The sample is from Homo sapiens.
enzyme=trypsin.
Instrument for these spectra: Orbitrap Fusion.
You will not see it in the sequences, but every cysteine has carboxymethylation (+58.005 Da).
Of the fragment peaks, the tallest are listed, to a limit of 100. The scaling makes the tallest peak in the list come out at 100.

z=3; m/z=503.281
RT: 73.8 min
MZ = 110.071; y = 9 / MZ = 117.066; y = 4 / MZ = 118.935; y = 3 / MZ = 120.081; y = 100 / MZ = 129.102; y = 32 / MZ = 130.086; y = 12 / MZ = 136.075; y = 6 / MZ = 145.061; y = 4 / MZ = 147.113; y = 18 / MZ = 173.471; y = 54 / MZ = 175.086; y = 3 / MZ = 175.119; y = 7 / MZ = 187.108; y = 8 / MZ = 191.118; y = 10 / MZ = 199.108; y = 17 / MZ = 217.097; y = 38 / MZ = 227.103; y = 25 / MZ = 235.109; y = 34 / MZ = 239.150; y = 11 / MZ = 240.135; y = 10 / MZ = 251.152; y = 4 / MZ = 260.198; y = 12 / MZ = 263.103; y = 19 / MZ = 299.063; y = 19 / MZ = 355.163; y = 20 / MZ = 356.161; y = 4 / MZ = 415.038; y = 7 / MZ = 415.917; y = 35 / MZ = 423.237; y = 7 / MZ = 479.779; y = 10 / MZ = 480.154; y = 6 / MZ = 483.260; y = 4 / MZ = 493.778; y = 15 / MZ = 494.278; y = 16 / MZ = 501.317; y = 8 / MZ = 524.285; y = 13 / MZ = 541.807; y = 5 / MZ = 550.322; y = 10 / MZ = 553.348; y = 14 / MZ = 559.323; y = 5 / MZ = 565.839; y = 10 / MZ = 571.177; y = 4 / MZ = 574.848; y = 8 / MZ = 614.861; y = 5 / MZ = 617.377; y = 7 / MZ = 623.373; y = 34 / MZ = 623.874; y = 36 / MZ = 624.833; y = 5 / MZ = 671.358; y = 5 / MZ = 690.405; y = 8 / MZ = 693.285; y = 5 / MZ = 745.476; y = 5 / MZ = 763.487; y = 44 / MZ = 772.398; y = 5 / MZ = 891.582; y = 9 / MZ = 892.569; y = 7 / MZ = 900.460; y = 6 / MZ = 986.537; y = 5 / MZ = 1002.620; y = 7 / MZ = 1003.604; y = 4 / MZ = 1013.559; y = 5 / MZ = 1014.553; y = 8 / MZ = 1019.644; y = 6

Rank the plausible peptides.
FDPEQKPLHGVLK (prob. 99%)

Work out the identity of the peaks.
147.113 y1 | 260.198 y2 | 553.348 y5 | 763.487 y7 | 891.582 y8 | 1019.644 y9 | 574.848 y10(2+) | 623.373 y11(2+) | 415.917 y11(3+) | 263.103 b2 | 624.833 b11(2+) | 129.102 y1-H2O | 130.086 y1-NH3 | 1002.620 y9-NH3 | 565.839 y10-H2O(2+) | 614.861 y11-NH3(2+) | 235.109 a2 | 355.163 internal-PEQ | 483.260 internal-PEQK | 617.377 internal-PLHGVL | 110.071 H immonium | 120.081 F immonium | 623.874 y11(2+) isotope